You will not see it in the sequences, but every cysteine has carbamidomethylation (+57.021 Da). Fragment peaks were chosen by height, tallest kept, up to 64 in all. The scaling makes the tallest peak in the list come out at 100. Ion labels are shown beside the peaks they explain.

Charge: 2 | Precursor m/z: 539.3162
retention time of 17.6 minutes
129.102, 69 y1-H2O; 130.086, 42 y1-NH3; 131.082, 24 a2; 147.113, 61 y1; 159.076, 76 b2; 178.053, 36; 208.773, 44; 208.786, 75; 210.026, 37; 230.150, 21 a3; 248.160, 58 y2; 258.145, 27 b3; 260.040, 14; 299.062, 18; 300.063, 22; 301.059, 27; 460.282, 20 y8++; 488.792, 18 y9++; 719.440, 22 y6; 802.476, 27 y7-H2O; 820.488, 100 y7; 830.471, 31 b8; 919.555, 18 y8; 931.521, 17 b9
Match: TGVTTRTITK, 99%
Error: -1.0 ppm | Share of listed intensity explained: 70% | Backbone bonds with an ion: 6 of 9

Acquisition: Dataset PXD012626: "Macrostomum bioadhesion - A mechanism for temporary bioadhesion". The biological material was derived from Macrostomum lignano. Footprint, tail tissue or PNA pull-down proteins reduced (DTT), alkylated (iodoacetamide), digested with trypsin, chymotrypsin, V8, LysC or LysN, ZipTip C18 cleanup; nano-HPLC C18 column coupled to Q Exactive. Recorded for this sample: strain: DV1; material: adhesive footprints. The digesting enzyme was trypsin. Instrument: Q Exactive, HCD.